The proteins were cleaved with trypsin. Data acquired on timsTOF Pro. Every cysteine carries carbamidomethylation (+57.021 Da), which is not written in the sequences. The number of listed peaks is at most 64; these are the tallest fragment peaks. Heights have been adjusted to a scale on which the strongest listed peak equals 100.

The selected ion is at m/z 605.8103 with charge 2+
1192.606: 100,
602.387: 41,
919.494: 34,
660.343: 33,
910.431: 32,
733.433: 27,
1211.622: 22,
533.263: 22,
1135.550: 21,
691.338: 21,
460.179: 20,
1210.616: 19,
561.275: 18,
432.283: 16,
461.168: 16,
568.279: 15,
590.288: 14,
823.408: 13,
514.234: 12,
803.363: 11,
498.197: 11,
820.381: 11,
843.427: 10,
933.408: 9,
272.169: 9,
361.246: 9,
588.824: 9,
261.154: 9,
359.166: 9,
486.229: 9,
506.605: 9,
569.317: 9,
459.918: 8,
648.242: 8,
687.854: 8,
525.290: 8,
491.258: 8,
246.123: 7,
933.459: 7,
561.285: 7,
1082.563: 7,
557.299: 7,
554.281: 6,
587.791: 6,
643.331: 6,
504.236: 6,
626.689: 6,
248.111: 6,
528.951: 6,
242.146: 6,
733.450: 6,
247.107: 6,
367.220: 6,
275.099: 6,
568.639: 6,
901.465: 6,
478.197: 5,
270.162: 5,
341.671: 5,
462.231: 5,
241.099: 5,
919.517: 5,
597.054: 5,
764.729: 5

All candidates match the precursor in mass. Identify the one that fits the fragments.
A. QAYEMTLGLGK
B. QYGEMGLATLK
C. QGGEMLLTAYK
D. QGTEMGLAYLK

Choose B, QYGEMGLATLK.

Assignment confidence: 99%
Peak assignments: 361.246 y3, 367.220 y7²⁺, 432.283 y4, 460.179 b4-H2O, 461.168 b4-NH3, 478.197 b4, 533.263 y10-NH3²⁺, 602.387 y6, 648.242 b6-H2O, 733.433 y7, 919.494 y9, 933.408 b9-H2O, 1082.563 y10, 1210.616 precursor, 1211.622 precursor M+1